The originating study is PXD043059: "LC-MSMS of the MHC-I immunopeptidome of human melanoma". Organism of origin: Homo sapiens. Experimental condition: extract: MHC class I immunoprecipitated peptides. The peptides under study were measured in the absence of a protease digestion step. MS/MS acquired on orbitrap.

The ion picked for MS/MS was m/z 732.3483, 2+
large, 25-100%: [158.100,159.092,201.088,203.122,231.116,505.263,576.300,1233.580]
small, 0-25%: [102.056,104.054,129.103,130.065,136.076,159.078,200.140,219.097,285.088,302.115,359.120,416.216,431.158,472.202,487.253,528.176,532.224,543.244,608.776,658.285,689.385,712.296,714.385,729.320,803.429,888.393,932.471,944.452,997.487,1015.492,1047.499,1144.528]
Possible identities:
1. MVWDENLAKSAEA, confident, 99%
Elemental formula: C63H98N16O22S; Calculated monoisotopic mass: 1462.6762 Da; Mass error: +4.0 ppm; Explained intensity: 77%; Bonds covered: 8 of 12; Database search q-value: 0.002; Organism: Homo sapiens; Neutral mass: 1462.682 Da; Order not fixed by the main ion series: M1-V2, K9-A11, E12-A13
Identified fragments: 102.056 (immonium E), 104.054 (immonium M), 159.078 (int SA), 159.092 (immonium W), 200.140 (int AK), 201.088 (y2-H2O), 203.122 (a2), 219.097 (y2), 231.116 (b2), 302.115 (int WD), 359.120 (int DEN), 416.216 (int KSAE), 431.158 (int WDE), 472.202 (int DENL), 487.253 (y5-H2O), 505.263 (y5), 532.224 (b4), 576.300 (y6), 608.776 (y11-NH3 2+), 689.385 (y7), 803.429 (y8), 888.393 (b7), 932.471 (y9), 1047.499 (y10), 1233.580 (y11)